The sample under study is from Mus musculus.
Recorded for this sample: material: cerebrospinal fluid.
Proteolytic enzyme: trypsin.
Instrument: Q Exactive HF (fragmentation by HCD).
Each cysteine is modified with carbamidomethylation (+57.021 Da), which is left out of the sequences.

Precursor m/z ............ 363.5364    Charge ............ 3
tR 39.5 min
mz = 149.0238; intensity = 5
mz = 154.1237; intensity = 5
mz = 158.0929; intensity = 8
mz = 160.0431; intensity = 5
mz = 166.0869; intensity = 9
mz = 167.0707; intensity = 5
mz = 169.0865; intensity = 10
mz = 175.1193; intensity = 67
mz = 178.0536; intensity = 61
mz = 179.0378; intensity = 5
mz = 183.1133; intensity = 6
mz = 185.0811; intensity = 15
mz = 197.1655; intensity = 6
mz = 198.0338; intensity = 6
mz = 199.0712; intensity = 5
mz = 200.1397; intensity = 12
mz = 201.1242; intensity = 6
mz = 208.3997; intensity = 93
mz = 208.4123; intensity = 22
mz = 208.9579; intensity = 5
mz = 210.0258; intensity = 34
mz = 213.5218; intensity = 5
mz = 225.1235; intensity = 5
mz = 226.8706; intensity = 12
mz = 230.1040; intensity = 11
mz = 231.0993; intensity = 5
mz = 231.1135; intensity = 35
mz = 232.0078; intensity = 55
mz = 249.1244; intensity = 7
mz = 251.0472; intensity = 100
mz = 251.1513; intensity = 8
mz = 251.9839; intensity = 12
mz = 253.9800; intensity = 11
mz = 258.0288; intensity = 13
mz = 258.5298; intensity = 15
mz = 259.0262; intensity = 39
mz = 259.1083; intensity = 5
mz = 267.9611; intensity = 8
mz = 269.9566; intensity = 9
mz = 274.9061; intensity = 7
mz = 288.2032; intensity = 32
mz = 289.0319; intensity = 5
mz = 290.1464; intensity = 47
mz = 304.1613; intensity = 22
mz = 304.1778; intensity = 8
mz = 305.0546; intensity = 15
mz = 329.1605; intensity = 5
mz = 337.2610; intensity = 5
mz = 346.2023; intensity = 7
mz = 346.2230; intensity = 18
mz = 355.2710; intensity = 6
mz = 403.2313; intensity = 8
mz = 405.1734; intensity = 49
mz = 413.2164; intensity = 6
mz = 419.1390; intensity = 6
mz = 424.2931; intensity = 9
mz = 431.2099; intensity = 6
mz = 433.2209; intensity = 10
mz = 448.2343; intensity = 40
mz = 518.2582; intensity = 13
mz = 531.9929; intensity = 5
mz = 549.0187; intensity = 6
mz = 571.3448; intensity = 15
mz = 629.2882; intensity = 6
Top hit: KLISELDDR (0.98)
Modified residues: none
Monoisotopic mass: 1087.5873 Da
Cleavages seen: 5 of 8
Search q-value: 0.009
From protein: Serine protease inhibitor A3M (Serpina3m, Q03734)
Location: 192-200
Taxon: Mus musculus
Observed mass: 1087.587 Da
Order taken from the database: K1-I3, S4-E5
Peak identities: 158.09 is y1-NH3, 175.12 is y1, 290.15 is y2, 337.26 is b3-H2O, 355.27 is b3, 405.17 is y3, 424.29 is b4-H2O, 518.26 is y4, 571.34 is b5, 629.29 is y5-H2O